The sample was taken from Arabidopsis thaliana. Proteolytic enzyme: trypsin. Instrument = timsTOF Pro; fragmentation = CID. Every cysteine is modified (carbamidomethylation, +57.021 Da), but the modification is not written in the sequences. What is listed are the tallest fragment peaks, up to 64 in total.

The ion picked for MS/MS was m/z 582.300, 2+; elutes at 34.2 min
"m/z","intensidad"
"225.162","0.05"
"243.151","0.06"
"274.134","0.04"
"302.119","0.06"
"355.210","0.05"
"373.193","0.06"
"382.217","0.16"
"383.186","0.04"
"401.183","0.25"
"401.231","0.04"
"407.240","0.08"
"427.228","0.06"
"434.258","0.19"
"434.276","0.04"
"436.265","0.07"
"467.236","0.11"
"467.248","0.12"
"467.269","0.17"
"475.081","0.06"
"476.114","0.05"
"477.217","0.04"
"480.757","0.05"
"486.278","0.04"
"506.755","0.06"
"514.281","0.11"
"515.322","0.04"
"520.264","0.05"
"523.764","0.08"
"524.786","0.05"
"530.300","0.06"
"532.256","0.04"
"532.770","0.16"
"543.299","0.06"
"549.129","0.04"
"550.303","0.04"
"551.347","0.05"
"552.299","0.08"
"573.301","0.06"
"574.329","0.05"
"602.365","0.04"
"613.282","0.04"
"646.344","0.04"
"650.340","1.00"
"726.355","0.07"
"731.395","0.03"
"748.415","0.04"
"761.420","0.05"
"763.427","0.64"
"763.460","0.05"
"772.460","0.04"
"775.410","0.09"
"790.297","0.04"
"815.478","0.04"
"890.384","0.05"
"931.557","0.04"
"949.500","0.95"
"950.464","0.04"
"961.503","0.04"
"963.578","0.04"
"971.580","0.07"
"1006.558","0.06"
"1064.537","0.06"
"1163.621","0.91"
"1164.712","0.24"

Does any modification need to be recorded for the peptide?
Nope.

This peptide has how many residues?
9 amino acid residues.

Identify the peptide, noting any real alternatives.
VDWLTDKMR [very strong, 99%]

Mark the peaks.
- y3, 434.258
- y5, 650.340
- y6, 763.427
- y6^2, 382.217
- y7, 949.500
- y8, 1064.537
- y8^2, 532.770
- b3, 401.183
- b4, 514.281
- y4-NH3, 532.256
- y8-H2O^2, 523.764
- a3, 373.193
- a4, 486.278
- prec-H2O^2, 573.301
- internal DW, 302.119